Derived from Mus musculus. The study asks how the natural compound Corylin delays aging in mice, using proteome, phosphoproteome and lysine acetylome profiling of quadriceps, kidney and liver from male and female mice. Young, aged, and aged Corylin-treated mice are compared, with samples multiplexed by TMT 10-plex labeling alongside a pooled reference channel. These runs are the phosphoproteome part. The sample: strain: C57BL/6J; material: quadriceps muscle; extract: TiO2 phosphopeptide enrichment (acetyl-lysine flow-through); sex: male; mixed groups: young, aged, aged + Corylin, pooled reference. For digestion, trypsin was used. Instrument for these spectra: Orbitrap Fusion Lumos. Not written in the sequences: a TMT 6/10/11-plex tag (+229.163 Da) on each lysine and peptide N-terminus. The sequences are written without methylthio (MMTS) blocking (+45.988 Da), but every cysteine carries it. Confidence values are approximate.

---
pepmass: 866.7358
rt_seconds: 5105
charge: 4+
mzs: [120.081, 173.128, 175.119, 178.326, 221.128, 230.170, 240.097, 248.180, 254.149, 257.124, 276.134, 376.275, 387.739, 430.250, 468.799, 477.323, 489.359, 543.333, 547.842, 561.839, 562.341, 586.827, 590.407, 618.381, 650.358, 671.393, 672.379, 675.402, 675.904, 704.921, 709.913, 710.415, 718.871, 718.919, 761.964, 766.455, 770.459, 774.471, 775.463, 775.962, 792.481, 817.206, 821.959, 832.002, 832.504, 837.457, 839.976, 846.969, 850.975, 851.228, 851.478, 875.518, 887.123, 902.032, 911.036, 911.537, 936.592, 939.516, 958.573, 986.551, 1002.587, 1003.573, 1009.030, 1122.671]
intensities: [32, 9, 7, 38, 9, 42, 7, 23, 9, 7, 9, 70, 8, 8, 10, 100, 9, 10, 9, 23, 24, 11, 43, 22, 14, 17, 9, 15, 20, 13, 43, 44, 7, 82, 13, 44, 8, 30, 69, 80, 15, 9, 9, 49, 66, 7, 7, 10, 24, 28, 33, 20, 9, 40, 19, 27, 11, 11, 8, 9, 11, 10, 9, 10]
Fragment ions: y1+ +K at 376.275, y2+ +T at 477.323, y3+ +I at 590.407, y4+ +W(+15.99) at 792.481, y5+ +M(+15.99) at 939.516, b4+ at 936.592, b4++ at 468.799, b5+ +W at 1122.671, b5++ at 561.839, b6++ +I at 618.381, b8++ +GG at 675.402, b9++ +S at 718.919, b10++ +I at 775.463, b11++ +L at 832.002, b13++ +AS at 911.036, y4-H2O+ at 774.471, y4-H2O++ at 387.739, y5-CH4SO+ at 875.518, y6-CH4SO+ at 1003.573, b9-H2O++ at 709.913, b10-H2O++ at 766.455, b13-H2O++ at 902.032, b14-H2O++ at 958.573, b15-NH3++ at 1002.587, internal-QQ at 257.124, internal-FQ at 276.134, immonium F at 120.081, tag ion at 230.170, b5++ isotope at 562.341, b8++ isotope at 675.904, b9-H2O++ isotope at 710.415, b10++ isotope at 775.962, b11++ isotope at 832.504, b13++ isotope at 911.537
Candidates, best first:
1) KYSVWIGGSILASLSTFQQM(+15.99)W(+15.99)ITK: 90%
Molecular formula: C153[13C]12H258N33[15N]3O42S; Monoisotopic mass: 3462.9194 Da; Mass error: -1.5 ppm; Share of listed intensity explained: 74%; Protein: Actin, alpha skeletal muscle (Acta1, P68134); Species: Mus musculus; Observed mass: 3462.914 Da